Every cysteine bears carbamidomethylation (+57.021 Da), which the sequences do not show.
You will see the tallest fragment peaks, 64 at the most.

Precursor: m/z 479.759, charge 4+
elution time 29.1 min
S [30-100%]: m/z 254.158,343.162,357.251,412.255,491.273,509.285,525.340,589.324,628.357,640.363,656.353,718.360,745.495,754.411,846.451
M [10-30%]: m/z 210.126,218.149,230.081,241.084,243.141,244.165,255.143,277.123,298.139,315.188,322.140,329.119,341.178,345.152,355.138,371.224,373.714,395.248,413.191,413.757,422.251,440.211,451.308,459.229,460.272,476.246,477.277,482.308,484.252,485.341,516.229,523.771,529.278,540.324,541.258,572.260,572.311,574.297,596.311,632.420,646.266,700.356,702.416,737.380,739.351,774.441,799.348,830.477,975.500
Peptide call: PRPASFLTAEKEEEIAK
Reliability: 99%
Chemical formula: C85H138N22O28
Bonds covered: 12 of 16
Precursor neutral mass: 1915.007 Da
Fragment ions:
ion	m/z
y2	218.149
b2	254.158
b5^2+	255.143
b4	422.251
y4	460.272
b5-18	491.273
b5	509.285
EKEE internal	516.229
y9^2+	523.771
y10^2+	574.297
y5	589.324
a6	628.357
b6	656.353
y6-18	700.356
y6	718.360
y7	846.451
y8	975.500

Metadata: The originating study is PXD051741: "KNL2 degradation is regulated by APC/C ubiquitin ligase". Biological source: Arabidopsis thaliana. Conditions of this sample: extract: IgG bead affinity purification, in-gel tryptic digest. Enzyme: trypsin. The spectra were recorded on maXis.